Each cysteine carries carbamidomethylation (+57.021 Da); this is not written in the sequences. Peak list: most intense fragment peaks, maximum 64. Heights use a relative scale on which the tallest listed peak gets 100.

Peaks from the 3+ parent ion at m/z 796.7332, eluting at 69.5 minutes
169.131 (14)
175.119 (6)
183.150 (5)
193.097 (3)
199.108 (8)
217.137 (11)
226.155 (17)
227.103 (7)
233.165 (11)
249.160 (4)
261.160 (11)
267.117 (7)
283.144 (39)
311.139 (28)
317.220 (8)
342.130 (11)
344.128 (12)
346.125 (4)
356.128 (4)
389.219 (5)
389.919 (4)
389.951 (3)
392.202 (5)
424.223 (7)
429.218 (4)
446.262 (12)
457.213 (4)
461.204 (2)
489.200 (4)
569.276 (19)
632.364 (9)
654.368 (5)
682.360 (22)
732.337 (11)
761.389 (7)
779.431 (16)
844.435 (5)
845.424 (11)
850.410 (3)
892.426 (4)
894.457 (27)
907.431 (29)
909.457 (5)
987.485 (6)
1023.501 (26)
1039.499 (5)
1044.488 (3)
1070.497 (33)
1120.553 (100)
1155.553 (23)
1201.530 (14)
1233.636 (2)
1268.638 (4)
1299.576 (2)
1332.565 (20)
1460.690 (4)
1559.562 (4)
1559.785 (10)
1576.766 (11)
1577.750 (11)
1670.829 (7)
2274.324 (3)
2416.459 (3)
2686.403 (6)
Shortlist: {"FYIYPKPMDIPEDFSVEGLK": "99%"}
Monoisotopic mass: 2387.1759 Da
Matched intensity: 58%
Bond coverage: 11 of 19
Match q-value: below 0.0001
Precursor neutral mass: 2387.178 Da
What each peak is:
- 199.108: int PE-CO
- 226.155: int PK
- 227.103: int PE
- 283.144: a2
- 311.139: b2
- 317.220: y3
- 342.130: int PED
- 344.128: int PMD
- 389.219: int YPK
- 424.223: b3
- 446.262: y4
- 457.213: int PMDI
- 489.200: int PEDF
- 569.276: b4-H2O
- 632.364: y6
- 682.360: int PKPMDI
- 779.431: y7
- 894.457: y8
- 1023.501: y9
- 1120.553: y10
- 1155.553: b9
- 1233.636: y11
- 1268.638: b10
- 1576.766: y14

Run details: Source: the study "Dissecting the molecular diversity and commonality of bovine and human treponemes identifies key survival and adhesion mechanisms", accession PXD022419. Recorded for this sample: organism: Treponema phagedenis; material: cell pellet. Digestion protease: trypsin. What were the spectra measured on? Q Exactive.